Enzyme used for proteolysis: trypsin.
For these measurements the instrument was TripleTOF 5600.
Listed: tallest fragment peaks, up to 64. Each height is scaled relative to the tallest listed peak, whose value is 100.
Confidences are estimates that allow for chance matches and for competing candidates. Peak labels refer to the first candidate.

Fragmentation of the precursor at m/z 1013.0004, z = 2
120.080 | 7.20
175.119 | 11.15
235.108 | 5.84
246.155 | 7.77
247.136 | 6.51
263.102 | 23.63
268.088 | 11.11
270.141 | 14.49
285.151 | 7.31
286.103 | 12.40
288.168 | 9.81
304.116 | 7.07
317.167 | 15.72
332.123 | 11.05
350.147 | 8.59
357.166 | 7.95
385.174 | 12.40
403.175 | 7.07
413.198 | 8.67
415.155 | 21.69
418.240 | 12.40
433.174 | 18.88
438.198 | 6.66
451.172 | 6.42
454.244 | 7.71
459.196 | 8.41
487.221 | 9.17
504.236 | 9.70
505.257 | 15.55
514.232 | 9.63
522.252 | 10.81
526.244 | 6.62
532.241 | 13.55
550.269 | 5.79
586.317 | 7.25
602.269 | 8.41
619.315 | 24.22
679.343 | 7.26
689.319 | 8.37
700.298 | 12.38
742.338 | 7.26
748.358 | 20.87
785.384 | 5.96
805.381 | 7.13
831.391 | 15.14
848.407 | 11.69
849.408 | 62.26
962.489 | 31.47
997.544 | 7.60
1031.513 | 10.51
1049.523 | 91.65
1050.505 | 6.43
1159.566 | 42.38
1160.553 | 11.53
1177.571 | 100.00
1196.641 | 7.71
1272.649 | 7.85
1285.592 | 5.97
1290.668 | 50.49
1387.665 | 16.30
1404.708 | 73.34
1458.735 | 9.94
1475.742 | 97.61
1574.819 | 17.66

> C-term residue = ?
Residue: arginine (R).

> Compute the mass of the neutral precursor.
2023.986 Da, from (m/z − 1.00728) × 2.

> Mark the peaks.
[(1177.571, "y(11)"), (1475.742, "y(14)"), (1404.708, "y(13)"), (1290.668, "y(12)"), (1159.566, "y(11)-H2O"), (619.315, "y(6)"), (263.102, "b(2)"), (433.174, "b(4)-H2O"), (1574.819, "y(15)"), (1387.665, "y(13)-NH3"), (831.391, "b(8)-NH3"), (532.241, "b(5)-H2O"), (418.240, "y(4)"), (848.407, "b(8)"), (1160.553, "y(11)-NH3"), (175.119, "y(1)"), (332.123, "b(3)-H2O"), (1458.735, "y(14)-NH3"), (1272.649, "y(12)-H2O"), (246.155, "y(2)"), (120.080, "F immonium"), (451.172, "b(4)"), (235.108, "a(2)")]

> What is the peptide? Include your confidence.
FDSTVANLRSISDNSTAAR
Probability correct: 0.99

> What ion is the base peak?
The identity of the m/z 1177.571 peak is y(11): the last 11 residues (RSISDNSTAAR), charge 1+.

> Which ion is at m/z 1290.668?
The peak at m/z 1290.668 comes from y(12), that is, the last 12 residues (LRSISDNSTAAR), charge 1+.

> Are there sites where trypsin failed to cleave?
After R9; 1 in total.